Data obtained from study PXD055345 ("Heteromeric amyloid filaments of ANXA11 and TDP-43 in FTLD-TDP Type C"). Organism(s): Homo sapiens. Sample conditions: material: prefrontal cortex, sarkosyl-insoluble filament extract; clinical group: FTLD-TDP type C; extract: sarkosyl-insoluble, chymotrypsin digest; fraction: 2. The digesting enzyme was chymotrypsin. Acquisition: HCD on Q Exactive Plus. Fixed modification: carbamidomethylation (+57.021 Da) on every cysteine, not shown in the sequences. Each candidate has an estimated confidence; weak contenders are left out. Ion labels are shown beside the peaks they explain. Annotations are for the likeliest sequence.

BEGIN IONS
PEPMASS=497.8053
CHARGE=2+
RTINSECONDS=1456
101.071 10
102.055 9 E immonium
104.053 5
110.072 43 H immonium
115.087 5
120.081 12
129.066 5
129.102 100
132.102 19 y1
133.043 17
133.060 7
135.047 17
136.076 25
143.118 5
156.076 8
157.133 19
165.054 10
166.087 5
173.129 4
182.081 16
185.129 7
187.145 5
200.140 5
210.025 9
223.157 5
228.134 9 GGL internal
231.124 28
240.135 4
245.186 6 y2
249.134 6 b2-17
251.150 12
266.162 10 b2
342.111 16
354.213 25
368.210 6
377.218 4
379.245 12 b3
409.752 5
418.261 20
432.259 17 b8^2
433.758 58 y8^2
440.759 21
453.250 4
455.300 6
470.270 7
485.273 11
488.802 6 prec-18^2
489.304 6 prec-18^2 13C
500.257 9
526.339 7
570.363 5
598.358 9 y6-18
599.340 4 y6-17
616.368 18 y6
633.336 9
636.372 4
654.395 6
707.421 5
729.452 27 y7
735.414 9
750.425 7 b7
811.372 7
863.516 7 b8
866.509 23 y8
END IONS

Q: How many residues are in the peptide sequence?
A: The peptide is 9 residues long.

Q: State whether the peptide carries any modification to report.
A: Negative.

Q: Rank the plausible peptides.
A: KHLKEGGLL - 99%

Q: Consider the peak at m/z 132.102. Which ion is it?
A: The ion y1 gives the peak at m/z 132.102; it corresponds to the last residue (L), charge 1+.

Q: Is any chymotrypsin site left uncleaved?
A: 2 left uncut: after L3 and L8.

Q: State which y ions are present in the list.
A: y1, y2, y6, y7 and y8.